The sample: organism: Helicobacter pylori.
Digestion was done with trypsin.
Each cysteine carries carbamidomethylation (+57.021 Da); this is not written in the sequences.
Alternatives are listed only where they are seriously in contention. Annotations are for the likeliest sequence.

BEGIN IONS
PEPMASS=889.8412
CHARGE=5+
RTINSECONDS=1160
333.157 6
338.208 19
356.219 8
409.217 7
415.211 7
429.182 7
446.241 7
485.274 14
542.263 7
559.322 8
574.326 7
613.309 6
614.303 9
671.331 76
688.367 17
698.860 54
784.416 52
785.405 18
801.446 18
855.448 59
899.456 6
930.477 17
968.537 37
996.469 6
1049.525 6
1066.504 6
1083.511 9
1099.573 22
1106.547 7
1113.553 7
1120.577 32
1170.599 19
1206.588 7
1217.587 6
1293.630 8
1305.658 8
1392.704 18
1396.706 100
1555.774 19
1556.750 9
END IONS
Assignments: 415.211 is y3 +HMK | 614.303 is y5 +QA | 671.331 is y6 +G | 784.416 is y7 +L | 855.448 is y8 +A | 968.537 is y9 +L | 1099.573 is y10 +M | 1170.599 is y11 +A | 1396.706 is y13 +PE | 698.860 is y13^2 | 356.219 is b3 +EIL | 574.326 is b5 +FA | 688.367 is b6 +N | 801.446 is b7 +L | 930.477 is b8 +E | 1217.587 is b11 +TAD | 338.208 is b3-H2O | 485.274 is b4-H2O | 333.157 is int FAN | 429.182 is int PEAM | 446.241 is int LFAN | 542.263 is int PEAML
Possible sequences:
1. EILFANLETADNYYSSLQSEHINSPLVPEAMLALGQAHMK - 90%
Modified residues: none
Error: -0.5 ppm
Cleavages seen: 15 of 39
Protein: Outer membrane protein assembly factor BamD (bamD, O25930)
Position in protein: 47-86
Species: Helicobacter pylori
Neutral mass: 4444.170 Da
Stretches of unproven order: E1-L3, F4-A5, T9-D11, N12-V27, P28-E29, Q36-A37, H38-K40